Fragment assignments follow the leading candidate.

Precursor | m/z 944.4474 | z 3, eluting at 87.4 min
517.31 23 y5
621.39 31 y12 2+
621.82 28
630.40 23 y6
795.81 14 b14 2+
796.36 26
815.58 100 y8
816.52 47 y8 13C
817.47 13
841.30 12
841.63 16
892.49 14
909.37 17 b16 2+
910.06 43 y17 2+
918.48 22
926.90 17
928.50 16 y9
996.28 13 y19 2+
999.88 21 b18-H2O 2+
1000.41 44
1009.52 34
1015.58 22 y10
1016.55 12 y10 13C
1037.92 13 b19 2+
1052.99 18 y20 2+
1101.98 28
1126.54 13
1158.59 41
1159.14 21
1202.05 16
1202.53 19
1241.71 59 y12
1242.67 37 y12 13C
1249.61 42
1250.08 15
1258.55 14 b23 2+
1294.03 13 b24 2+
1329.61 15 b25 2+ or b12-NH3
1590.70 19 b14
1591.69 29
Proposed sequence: SHVWAFLGDGEM[+15.9949]DEPESLGQLSIAAR
Reliability: 0.98
Monoisotopic mass: 2830.3232 Da | Precursor error: -1.0 ppm | Intensity explained: 56% | Observed mass: 2830.320 Da

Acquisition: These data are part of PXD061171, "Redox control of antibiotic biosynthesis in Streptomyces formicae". The sample was obtained from Streptomyces formicae. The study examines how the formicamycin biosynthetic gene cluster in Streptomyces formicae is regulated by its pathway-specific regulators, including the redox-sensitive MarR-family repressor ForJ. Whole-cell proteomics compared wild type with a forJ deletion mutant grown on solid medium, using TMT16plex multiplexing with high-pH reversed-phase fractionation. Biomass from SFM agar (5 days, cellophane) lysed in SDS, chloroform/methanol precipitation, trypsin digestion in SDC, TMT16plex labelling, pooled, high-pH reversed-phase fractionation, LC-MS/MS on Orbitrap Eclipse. Experimental condition: material: whole-cell biomass; medium: SFM agar; time: 5 days growth. Protease for the digest: trypsin. MS/MS on Orbitrap Eclipse, fragmentation by CID. Low-resolution MS/MS; allow 0.5 m/z on fragment masses.